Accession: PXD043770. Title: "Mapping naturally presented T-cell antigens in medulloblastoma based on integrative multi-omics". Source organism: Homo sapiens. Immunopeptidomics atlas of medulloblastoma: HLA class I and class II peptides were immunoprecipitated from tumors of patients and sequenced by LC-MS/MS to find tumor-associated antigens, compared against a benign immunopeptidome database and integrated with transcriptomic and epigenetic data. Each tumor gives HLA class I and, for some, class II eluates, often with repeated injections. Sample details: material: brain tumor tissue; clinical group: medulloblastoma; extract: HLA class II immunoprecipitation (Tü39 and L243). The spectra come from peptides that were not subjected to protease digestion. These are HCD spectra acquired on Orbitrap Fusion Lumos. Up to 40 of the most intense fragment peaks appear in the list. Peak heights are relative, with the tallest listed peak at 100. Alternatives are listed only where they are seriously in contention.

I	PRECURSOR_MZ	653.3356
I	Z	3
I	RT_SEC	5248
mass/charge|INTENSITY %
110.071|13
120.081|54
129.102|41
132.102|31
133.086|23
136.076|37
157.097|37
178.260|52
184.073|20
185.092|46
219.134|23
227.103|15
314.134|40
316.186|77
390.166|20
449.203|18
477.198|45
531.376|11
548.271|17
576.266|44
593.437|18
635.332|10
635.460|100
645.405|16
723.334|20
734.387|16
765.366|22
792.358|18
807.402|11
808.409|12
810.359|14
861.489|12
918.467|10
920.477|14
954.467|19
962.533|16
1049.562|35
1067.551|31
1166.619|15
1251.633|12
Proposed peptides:
1. SPEYVFSVSTFRELPSL (very high)
Modified residues: none; Elemental formula: C91H136N20O28; Precursor mass error: +0.9 ppm; Backbone bonds with an ion: 13 of 16; Order taken from the database: S1-P2, F11-E13
Peak annotations: 120.081 is immonium F; 132.102 is y1+; 136.076 is immonium Y; 157.097 is a2+; 185.092 is b2+; 219.134 is y2+; 227.103 is internal-PE; 314.134 is b3+; 316.186 is y3+; 390.166 is internal-PEY; 449.203 is a4+; 477.198 is b4+; 548.271 is a5+; 576.266 is b5+; 723.334 is b6+; 765.366 is b13++; 792.358 is b7-H2O+; 810.359 is b7+; 861.489 is y7+; 962.533 is y8+; 1049.562 is y9+